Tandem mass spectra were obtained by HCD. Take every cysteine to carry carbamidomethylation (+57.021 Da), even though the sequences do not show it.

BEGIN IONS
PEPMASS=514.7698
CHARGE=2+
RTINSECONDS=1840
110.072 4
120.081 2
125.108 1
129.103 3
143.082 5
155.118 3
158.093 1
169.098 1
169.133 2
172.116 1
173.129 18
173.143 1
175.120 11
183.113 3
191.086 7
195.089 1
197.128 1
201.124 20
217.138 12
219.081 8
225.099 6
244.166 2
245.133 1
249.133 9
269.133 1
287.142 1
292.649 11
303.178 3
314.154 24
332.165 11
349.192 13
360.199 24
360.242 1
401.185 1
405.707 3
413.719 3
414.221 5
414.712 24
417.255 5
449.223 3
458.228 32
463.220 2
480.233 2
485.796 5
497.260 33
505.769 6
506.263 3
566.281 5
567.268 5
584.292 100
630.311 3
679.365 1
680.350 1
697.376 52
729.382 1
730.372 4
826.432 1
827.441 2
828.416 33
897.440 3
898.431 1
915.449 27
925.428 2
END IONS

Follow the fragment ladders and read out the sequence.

The 2+ precursor at m/z 514.7698 corresponds to a neutral mass of 1027.525 Da.

From the C-terminus, the y series, with water plus one proton (19.018) as its origin:
y1 175.120: +156.102 = R
y2 303.178: +128.058 = Q
y3 360.199: +57.021 = G
y4 497.260: +137.061 = H
y5 584.292: +87.032 = S
y6 697.376: +113.084 = L/I
y7 828.416: +131.040 = M
y8 915.449: +87.033 = S
Difference between MH+ and the last y ion: 113.08 = L/I

Here is the b series, read from the N-terminus and starting from a proton (1.007):
b2 201.124: +200.117 = a gap that may be L/I + S, or T + V (this step gives no order)
b3 332.165: +131.041 = M

The matched peptide is LSMISHGQR, calculated mass 1027.523 Da. These steps cannot tell L from I.

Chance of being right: 99%
Fragment annotation: imm. H = 110.072; y1-NH3 = 158.093; a2 = 173.129; y1 = 175.120; b2-H2O = 183.113; internal-SM-CO = 191.086; internal-HG = 195.089; b2 = 201.124; internal-MI-CO = 217.138; internal-SM = 219.081; internal-SH = 225.099; internal-MI = 245.133; y4^2 = 249.133; y5^2 = 292.649; y2 = 303.178; b3-H2O = 314.154; b3 = 332.165; y6^2 = 349.192; y3 = 360.199; y7-H2O^2 = 405.707; y7^2 = 414.712; y8-H2O^2 = 449.223; y8^2 = 458.228; y4-NH3 = 480.233; y4 = 497.260; precursor-H2O^2 = 505.769; y5-H2O = 566.281; y5-NH3 = 567.268; y5 = 584.292; y6-H2O = 679.365; y6-NH3 = 680.350; y6 = 697.376; y7 = 828.416; y8-H2O = 897.440; y8-NH3 = 898.431; y8 = 915.449